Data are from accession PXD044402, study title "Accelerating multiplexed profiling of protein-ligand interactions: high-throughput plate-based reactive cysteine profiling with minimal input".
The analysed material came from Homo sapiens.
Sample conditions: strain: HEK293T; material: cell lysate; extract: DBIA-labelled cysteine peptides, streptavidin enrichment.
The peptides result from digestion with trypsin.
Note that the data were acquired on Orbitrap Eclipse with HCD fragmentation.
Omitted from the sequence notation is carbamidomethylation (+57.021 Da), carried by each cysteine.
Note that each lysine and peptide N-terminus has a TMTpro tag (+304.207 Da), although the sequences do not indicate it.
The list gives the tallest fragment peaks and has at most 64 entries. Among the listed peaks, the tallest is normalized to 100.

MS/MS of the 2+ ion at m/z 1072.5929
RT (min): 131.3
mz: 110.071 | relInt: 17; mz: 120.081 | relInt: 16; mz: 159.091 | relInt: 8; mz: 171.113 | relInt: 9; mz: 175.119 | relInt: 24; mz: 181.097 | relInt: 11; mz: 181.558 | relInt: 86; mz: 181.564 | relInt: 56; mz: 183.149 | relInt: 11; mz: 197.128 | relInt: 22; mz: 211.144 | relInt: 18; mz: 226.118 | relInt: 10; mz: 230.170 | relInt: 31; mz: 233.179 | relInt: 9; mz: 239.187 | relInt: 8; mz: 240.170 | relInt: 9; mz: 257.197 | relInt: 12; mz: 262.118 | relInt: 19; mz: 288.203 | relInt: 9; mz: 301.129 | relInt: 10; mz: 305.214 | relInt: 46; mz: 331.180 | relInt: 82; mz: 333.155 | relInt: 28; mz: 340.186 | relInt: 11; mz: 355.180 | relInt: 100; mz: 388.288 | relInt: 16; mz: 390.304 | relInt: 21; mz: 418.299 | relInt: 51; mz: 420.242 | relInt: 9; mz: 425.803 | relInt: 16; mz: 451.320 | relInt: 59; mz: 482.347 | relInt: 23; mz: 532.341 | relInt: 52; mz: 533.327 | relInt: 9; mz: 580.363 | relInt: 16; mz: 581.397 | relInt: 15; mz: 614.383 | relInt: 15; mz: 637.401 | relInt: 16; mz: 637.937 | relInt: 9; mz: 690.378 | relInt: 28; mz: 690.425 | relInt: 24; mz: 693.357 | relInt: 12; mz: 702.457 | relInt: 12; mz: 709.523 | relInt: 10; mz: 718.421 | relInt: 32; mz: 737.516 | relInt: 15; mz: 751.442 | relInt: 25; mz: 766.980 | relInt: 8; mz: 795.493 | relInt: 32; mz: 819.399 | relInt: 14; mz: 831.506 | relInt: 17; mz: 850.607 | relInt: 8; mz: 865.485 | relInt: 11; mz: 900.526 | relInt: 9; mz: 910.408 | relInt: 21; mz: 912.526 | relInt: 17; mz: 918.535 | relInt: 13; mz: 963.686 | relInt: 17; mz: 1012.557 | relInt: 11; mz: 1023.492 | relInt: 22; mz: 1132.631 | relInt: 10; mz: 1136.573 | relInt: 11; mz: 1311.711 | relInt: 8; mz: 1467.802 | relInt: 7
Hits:
* LNWLSVDFNNWK - secure, 99%
Modifications: only the fixed ones | Precursor error: +0.0 ppm | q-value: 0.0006 | From protein: Prostaglandin E synthase 3 (PTGES3, Q15185) | Location: 96-107 | Organism: Homo sapiens | Precursor neutral mass: 2143.171 Da | Order taken from the database: V6-D7
Marked peaks: y1 = 451.32, b2 = 532.34, b1 = 418.30, whole tag = 305.21, b3 = 718.42, y3 = 751.44, a3 = 690.43, a1 = 390.30, b4 = 831.51, immonium F = 120.08, y2 = 637.40, b5 = 918.54, y5 = 1012.56, y4 = 865.49, b7 = 1132.63, b5-H2O = 900.53, immonium W = 159.09